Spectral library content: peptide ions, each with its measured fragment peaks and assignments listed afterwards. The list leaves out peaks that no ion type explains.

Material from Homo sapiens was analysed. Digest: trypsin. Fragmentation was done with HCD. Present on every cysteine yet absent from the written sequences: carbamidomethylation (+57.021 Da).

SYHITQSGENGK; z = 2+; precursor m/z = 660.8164
110.072 80 [immonium H], 129.103 20 [y1-H2O]
130.087 7 [y1-NH3], 136.076 6 [immonium Y]
147.114 14 [y1], 186.125 5 [y2-H2O]
204.136 17 [y2], 223.109 21 [a2]
223.157 23 [HI-CO internal], 251.152 25 [HI internal]
301.131 6 [YH internal], 301.152 7 [y3-NH3]
318.179 20 [y3], 370.153 30 [b3-H2O]
388.164 100 [b3], 473.253 6 [a4]
501.249 17 [b4], 504.245 9 [y5]
515.267 5 [YHIT internal], 526.762 9 [y10-H2O^2]
527.255 9 [y10-NH3^2], 535.768 80 [y10^2]
584.286 5 [b5-H2O], 591.277 23 [y6]
602.297 9 [b5], 651.811 5 [p-H2O^2]
652.308 6 [p-NH3^2], 702.310 7 [y7-NH3]
719.338 9 [y7], 730.353 6 [b6]
802.372 5 [y8-H2O], 803.361 7 [y8-NH3]
820.385 89 [y8], 915.458 5 [y9-H2O]
916.448 7 [y9-NH3], 933.470 49 [y9]
1003.452 7 [b9], 1070.531 13 [y10]
Confidence: confident

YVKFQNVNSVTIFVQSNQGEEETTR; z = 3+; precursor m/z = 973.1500
101.072 39 [immonium Q], 120.081 100 [immonium F]
136.076 85 [immonium Y], 175.120 49 [y1]
183.114 10 [VT-H2O internal], 187.144 33 [TI-CO internal]
201.123 12 [VT internal], 202.082 10 [NS internal]
214.119 9 [NV internal], 215.139 30 [TI internal]
216.098 10 [QS internal], 235.144 32 [a2]
276.167 24 [y2], 377.213 31 [y3]
506.261 15 [y4], 631.825 13 [b11-H2O^2]
635.298 31 [y5], 666.362 9 [b5]
821.366 73 [y7], 932.395 12 [y8-NH3]
949.416 31 [y8], 1063.466 39 [y9]
1150.494 67 [y10], 1261.518 35 [y11-NH3]
1278.547 41 [y11], 1377.620 28 [y12]
1524.673 14 [y13]
Confidence: confident

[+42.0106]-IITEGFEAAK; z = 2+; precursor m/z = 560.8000
120.081 15 [immonium F], 128.107 21 [a1]
129.102 13 [y1-H2O], 130.086 5 [y1-NH3]
147.112 10 [y1], 156.102 4 [b1]
177.103 2 [GF-CO internal], 187.144 15 [IT-CO internal]
197.128 13 [IT-H2O internal], 201.086 4 [EA internal]
201.122 3 [y2-NH3], 203.102 5 [TE-CO internal]
205.098 2 [GF internal], 215.139 12 [IT internal]
218.149 9 [y2], 231.097 8 [TE internal]
269.186 22 [b2], 277.115 2 [FE internal]
289.186 17 [y3], 334.140 4 [EGF internal]
348.155 2 [FEA internal], 352.222 19 [b3-H2O]
405.173 4 [GFEA internal], 418.228 3 [y4]
565.293 5 [y5], 622.318 63 [y6]
733.353 3 [y7-H2O], 751.359 54 [y7]
834.397 4 [y8-H2O], 852.407 100 [y8]
965.482 20 [y9]
Confidence: confident

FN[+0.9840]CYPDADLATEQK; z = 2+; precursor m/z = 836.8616
102.055 6 [immonium E], 120.081 17 [immonium F]
129.103 12 [y1-H2O], 130.087 4 [y1-NH3]
133.043 6 [immonium C(cam)], 136.076 23 [immonium Y]
147.113 6 [y1], 185.128 5 [LA internal]
248.070 10 [N[+0.9840]C-CO internal], 258.145 5 [y2-NH3]
263.104 8 [b2], 275.170 6 [y2]
276.065 19 [N[+0.9840]C internal], 386.205 4 [y3-H2O]
395.137 7 [a3], 405.124 4 [b3-H2O]
423.133 27 [b3], 439.127 9 [N[+0.9840]CY internal]
505.263 11 [y4], 544.271 6 [y10^2]
558.202 17 [a4], 576.303 9 [y5]
586.199 7 [b4], 625.800 6 [y11^2]
689.388 10 [y6], 875.445 7 [y8]
990.478 9 [y9], 1069.519 7 [y10-H2O]
1087.526 100 [y10], 1250.588 27 [y11]
Confidence: confident

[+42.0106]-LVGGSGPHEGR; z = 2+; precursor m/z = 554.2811
129.102 5 [VG-CO internal], 157.097 6 [VG internal]
175.119 5 [y1], 232.140 15 [y2]
255.171 27 [b2], 312.193 25 [b3]
361.184 12 [y3], 476.734 8 [y10^2]
595.300 14 [y5], 652.312 13 [y6]
739.350 10 [y7], 796.377 32 [y8]
853.393 100 [y9]
Confidence: confident